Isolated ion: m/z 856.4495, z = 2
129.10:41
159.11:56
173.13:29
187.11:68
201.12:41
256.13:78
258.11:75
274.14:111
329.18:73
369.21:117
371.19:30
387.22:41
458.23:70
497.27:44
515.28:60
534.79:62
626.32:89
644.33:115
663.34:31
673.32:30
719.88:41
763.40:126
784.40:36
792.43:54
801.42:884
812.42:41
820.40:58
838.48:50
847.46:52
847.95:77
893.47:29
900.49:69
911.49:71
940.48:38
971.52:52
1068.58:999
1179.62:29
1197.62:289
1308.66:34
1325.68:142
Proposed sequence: SVSLQEPAVPQSGREK
Estimated confidence: good
Also possible: none
Mods: none
Elemental formula: C72H122N22O26
Calculated mass: 1710.8901 Da
Bond coverage: 8 of 15
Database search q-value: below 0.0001
Precursor neutral mass: 1710.884 Da
Assignments: 129.10 is y(1)-H2O | 159.11 is a(2) | 173.13 is internal-SL-CO | 187.11 is b(2) | 201.12 is internal-SL | 256.13 is b(3)-H2O | 258.11 is internal-QE | 274.14 is b(3) | 329.18 is internal-SLQ | 369.21 is b(4)-H2O | 371.19 is internal-LQE | 387.22 is b(4) | 458.23 is internal-SLQE | 497.27 is b(5)-H2O | 515.28 is b(5) | 534.79 is y(10)²⁺ | 626.32 is b(6)-H2O | 644.33 is b(6) | 663.34 is y(12)²⁺ | 719.88 is y(13)²⁺ | 763.40 is y(14)²⁺ | 784.40 is y(7)-NH3 | 801.42 is y(7) | 812.42 is b(8) | 893.47 is b(9)-H2O | 900.49 is y(8) | 911.49 is b(9) | 971.52 is y(9) | 1068.58 is y(10) | 1179.62 is y(11)-H2O | 1197.62 is y(11) | 1308.66 is y(12)-NH3 | 1325.68 is y(12)

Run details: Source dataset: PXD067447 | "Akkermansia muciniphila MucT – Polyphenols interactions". Sample origin: Akkermansia muciniphila ATCC BAA-835. The sample: strain: MucT (ATCC BAA-835); material: cells; medium: basal medium; treatment: vehicle control; time: 21 h. Protein digestion was performed with trypsin. Instrument and fragmentation method: Orbitrap Exploris 480, HCD.